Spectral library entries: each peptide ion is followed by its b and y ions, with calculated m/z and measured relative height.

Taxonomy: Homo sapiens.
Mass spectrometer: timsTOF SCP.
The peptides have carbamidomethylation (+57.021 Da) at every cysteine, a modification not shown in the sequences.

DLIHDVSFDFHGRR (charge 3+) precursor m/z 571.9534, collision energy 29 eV
-----
{229.118, 0.31} <b2>
{336.688, 0.78} <y5++>
{342.202, 0.46} <b3>
{388.242, 0.35} <y3>
{479.261, 0.46} <b4>
{511.252, 0.15} <y8++>
{560.786, 0.71} <y9++>
{594.288, 0.26} <b5>
{595.280, 0.36} <b10++>
{618.299, 0.83} <y10++>
{672.369, 0.17} <y5>
{686.829, 1.00} <y11++>
{692.320, 0.35} <b12++>
{693.357, 0.17} <b6>
{743.371, 0.37} <y12++>
{770.371, 0.19} <b13++>
{934.464, 0.07} <y7>
{1042.484, 0.22} <b9>
-----

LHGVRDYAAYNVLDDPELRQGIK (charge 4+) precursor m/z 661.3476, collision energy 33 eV
-----
{251.150, 0.82} <b2>
{456.738, 0.44} <b8++>
{470.782, 0.78} <y8++>
{492.257, 0.88} <b9++>
{573.788, 1.00} <b10++>
{585.809, 0.16} <y10++>
{630.810, 0.49} <b11++>
{642.351, 0.70} <y11++>
{691.886, 0.97} <y12++>
{714.462, 0.28} <y6>
{748.907, 0.83} <y13++>
{843.505, 0.46} <y7>
{983.506, 0.34} <b9>
-----

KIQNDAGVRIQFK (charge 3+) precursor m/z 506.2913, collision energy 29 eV
-----
{294.181, 0.29} <y2>
{422.240, 0.41} <y3>
{459.780, 0.39} <y8++>
{548.317, 0.44} <b10++>
{574.315, 1.00} <y10++>
{599.315, 0.60} <b5>
{612.346, 0.56} <b11++>
{638.344, 0.53} <y11++>
{691.425, 0.38} <y5>
{694.886, 0.37} <y12++>
{727.373, 0.41} <b7>
{847.515, 0.36} <y7>
{918.552, 0.27} <y8>
{1033.579, 0.35} <y9>
{1095.627, 0.53} <b10>
{1223.686, 0.13} <b11>
-----

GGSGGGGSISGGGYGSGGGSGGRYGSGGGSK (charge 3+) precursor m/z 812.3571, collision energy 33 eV
-----
{316.125, 0.63} <b5>
{373.147, 0.74} <b6>
{430.168, 0.57} <b7>
{463.228, 0.64} <y10++>
{492.241, 0.32} <y6>
{517.200, 0.40} <b8>
{620.787, 0.55} <y15++>
{630.284, 0.60} <b9>
{717.316, 0.52} <b10>
{774.338, 0.64} <b11>
{774.345, 0.07} <y18++>
{831.359, 1.00} <b12>
{831.367, 0.69} <y20++>
{859.878, 0.72} <y21++>
{888.381, 0.48} <b13>
{903.393, 0.62} <y22++>
{1003.452, 0.48} <y24++>
{1031.962, 0.36} <y25++>
{1060.473, 0.52} <y26++>
{1072.952, 0.37} <b28++>
{1183.545, 0.19} <y14>
-----

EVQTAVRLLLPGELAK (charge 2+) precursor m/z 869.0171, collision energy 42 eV
-----
{357.177, 1.00} <b3>
{517.298, 0.66} <y5>
{614.351, 0.95} <y6>
{628.330, 0.56} <b6>
{727.435, 0.50} <y7>
{784.431, 0.77} <b7>
{1010.599, 0.62} <b9>
{1123.683, 0.39} <b10>
{1380.857, 0.33} <y13>
-----